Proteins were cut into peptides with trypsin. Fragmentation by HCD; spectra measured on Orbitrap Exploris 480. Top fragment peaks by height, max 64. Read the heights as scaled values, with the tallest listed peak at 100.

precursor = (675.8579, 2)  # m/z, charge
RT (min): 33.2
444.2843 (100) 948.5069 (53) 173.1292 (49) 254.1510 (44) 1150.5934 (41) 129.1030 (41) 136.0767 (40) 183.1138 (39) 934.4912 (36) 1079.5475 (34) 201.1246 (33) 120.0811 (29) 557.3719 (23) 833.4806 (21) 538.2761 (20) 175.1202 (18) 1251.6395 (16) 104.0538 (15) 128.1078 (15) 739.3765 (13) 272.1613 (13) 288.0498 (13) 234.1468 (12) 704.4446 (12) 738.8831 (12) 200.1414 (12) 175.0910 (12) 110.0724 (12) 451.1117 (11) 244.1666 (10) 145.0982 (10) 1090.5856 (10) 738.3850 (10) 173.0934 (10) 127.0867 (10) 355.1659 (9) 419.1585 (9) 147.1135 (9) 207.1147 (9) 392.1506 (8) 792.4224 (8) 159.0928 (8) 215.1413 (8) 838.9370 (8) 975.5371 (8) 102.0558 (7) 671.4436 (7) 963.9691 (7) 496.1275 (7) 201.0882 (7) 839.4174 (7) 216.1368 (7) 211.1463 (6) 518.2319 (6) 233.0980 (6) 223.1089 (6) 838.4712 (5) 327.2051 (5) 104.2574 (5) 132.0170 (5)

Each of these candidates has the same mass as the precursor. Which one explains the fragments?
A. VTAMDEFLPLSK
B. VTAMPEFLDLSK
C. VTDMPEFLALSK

A, that is, VTAMDEFLPLSK. Looking at matched b and y ions, we get 13 for A, 8 for B and 5 for C.

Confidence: very strong
Marked peaks:
Imm-E: 102.0558
Imm-M: 104.0538
Imm-F: 120.0811
y1-18: 129.1030
internal TA-28: 145.0982
y1: 147.1135
internal TA: 173.0934
a2: 173.1292
b2-18: 183.1138
b2: 201.1246
internal LP: 211.1463
y2-18: 216.1368
y2: 234.1468
a3: 244.1666
b3-18: 254.1510
b3: 272.1613
internal DEF: 392.1506
internal TAMD: 419.1585
y4: 444.2843
b5: 518.2319
y5: 557.3719
y6: 704.4446
y7: 833.4806
y8: 948.5069
y9: 1079.5475
y10: 1150.5934
y11: 1251.6395